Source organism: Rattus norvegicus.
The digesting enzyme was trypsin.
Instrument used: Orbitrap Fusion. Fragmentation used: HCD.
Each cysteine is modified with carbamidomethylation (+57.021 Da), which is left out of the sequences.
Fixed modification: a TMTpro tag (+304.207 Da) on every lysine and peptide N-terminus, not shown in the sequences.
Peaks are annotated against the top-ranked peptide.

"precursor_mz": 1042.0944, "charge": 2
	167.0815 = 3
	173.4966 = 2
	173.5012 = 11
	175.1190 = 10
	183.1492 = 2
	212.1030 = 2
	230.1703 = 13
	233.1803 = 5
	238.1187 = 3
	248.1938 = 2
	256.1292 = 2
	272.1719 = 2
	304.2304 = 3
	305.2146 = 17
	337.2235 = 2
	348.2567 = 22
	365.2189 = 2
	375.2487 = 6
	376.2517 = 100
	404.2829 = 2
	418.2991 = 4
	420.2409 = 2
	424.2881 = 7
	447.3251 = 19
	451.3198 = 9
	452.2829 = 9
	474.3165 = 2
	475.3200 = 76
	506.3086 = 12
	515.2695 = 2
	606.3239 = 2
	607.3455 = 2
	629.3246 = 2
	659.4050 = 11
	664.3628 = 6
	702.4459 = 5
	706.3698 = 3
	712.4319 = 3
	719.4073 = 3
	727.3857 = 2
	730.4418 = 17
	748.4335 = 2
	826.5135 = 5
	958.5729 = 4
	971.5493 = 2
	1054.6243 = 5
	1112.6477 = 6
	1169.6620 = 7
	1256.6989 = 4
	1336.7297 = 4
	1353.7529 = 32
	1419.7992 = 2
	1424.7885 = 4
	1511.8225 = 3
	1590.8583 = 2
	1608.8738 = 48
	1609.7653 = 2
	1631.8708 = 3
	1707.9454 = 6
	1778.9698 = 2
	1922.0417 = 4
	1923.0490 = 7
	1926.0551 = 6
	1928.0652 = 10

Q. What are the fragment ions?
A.
175.1190: y1 +R
506.3086: y4 +FAL
748.4335: y6 +LE
958.5729: y8 +PL
1112.6477: y10 +PG
1169.6620: y11 +G
1256.6989: y12 +S
1353.7529: y13 +P
1424.7885: y14 +A
1511.8225: y15 +S
1608.8738: y16 +P
1707.9454: y17 +V
376.2517: b1 +A
475.3200: b2 +V
659.4050: b4 +PS
730.4418: b5 +A
971.5493: b8 +PSG
1336.7297: y13-NH3
1590.8583: y16-H2O
712.4319: b5-H2O
348.2567: a1
447.3251: a2
702.4459: a5
212.1030: internal GPG
238.1187: internal PSA-H2O
256.1292: internal PSA
365.2189: internal PGPL
607.3455: internal PGPLLE
305.2146: intact tag

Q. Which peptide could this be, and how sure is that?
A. AVPSAPSGPGPLLEFALR
Chance of being right: 99%
Lower-ranked matches: nothing close
Probable second peptide in the scan: FPDIHDLDLTLLNPR, charge 2, m/z 1042.08; its peaks: y2 272.1719, b3 664.3628, y7 826.5135, y9 1054.6243, y12 1419.7992, y14 1631.8708